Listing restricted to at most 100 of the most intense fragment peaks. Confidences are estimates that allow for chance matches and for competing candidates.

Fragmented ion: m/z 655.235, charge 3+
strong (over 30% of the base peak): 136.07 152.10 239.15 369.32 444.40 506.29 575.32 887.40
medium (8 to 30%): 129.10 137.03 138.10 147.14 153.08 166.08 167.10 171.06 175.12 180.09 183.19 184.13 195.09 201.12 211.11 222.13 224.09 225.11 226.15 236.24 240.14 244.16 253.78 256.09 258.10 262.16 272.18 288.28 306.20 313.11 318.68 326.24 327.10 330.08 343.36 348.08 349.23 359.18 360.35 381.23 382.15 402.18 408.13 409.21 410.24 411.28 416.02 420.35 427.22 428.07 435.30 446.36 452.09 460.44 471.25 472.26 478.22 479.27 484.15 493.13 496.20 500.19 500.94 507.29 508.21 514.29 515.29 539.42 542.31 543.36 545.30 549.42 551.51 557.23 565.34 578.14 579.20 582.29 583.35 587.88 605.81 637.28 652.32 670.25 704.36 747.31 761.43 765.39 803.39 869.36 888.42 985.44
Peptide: THSTSS(ph)SIGS(ph)GES(ph)PFSR (confidence 0.60); alternatively THSTSSS(ph)IGS(ph)GES(ph)PFSR (confidence 0.25); alternatively THSTS(ph)SSIGS(ph)GES(ph)PFSR (confidence 0.10)
From protein: Protein NDRG3 (Ndrg3, Q9QYF9) | Taxon: Mus musculus
Explained peaks (first sequence): 175.12 is y1; 211.11 is a2; 239.15 is b2; 244.16 is y2-H2O; 262.16 is y2; 326.24 is b3; 409.21 is y3; 427.22 is b4; 496.20 is b5-H2O; 506.29 is y4; 507.29 is y4 isotope; 542.31 is y9 2+; 575.32 is y5-H3PO4; 670.25 is b7-H3PO4; 704.36 is y6-H3PO4

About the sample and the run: In terms of species, the sample is from Mus musculus. The experiment used Orbitrap Fusion Lumos as its mass spectrometer. Fragments were measured at unit resolution, so match them within 0.5 m/z.